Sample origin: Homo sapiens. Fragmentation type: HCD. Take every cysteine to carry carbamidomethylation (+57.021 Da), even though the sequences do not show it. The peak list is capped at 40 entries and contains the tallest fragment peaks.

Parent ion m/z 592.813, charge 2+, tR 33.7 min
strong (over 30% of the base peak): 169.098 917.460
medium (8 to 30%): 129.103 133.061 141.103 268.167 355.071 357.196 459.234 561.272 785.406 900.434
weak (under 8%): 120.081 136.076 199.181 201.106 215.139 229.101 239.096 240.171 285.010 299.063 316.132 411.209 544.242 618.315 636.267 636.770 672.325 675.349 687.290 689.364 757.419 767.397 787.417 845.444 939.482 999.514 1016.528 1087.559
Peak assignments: 133.061 = y1, 561.272 = y5, 689.364 = y6, 917.460 = y8, 459.234 = y8 2+, 1016.528 = y9, 1087.559 = y10, 169.098 = b2, 268.167 = b3, 939.482 = b9, 544.242 = y5-NH3, 900.434 = y8-NH3, 141.103 = a2, 240.171 = a3, 201.106 = internal-PM-CO, 229.101 = internal-PM, 316.132 = internal-PMS, 357.196 = internal-PMK, 672.325 = internal-PMKPMS
Leading candidate: PAVPMKPMSIN
Confidence: 0.99
Molecular formula: C52H89N13O14S2; Share of listed intensity explained: 74%; Protein match: Neuronal-specific septin-3 (SEPTIN3, Q9UH03); Taxon: Homo sapiens; Residues whose order the peaks leave open: P4-M5, P7-S9